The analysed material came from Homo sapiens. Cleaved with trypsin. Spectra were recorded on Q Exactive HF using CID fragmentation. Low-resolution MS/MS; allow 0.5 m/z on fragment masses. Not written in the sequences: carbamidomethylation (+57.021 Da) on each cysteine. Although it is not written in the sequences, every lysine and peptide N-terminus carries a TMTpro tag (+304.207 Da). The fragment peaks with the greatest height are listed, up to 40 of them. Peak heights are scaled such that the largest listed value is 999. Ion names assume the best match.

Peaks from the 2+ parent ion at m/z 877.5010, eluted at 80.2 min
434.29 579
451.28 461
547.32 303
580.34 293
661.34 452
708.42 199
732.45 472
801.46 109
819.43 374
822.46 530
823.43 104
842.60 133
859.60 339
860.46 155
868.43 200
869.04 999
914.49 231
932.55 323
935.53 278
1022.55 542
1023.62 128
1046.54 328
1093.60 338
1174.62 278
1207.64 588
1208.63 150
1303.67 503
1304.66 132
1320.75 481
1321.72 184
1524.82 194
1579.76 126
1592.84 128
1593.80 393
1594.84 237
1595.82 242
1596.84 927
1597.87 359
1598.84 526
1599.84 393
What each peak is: {"y8": 1207.64, "b1": 434.29, "y6": 1022.55, "y4": 822.46, "b9": 1303.67, "y9": 1320.75, "b4": 732.45, "y1": 451.28, "b3": 661.34, "b5": 819.43, "y7": 1093.60, "b7": 1046.54, "b6": 932.55, "b2": 547.32, "y2": 580.34, "y5": 935.53, "b8": 1174.62, "b6-H2O": 914.49, "precursor-H2O 2+": 868.43, "y3": 708.42, "y9 isotope": 1321.72, "y8 isotope": 1208.63, "b9 isotope": 1304.66, "y6 isotope": 1023.62, "b5-H2O": 801.46, "y4 isotope": 823.43}
First choice: EINASLNQEK - 99%
Monoisotopic mass: 1752.9867 Da
Matched intensity: 62%
Bond coverage: 9 of 9
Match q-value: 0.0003
Organism: Homo sapiens
Neutral mass: 1752.987 Da
Residues whose order the peaks leave open: none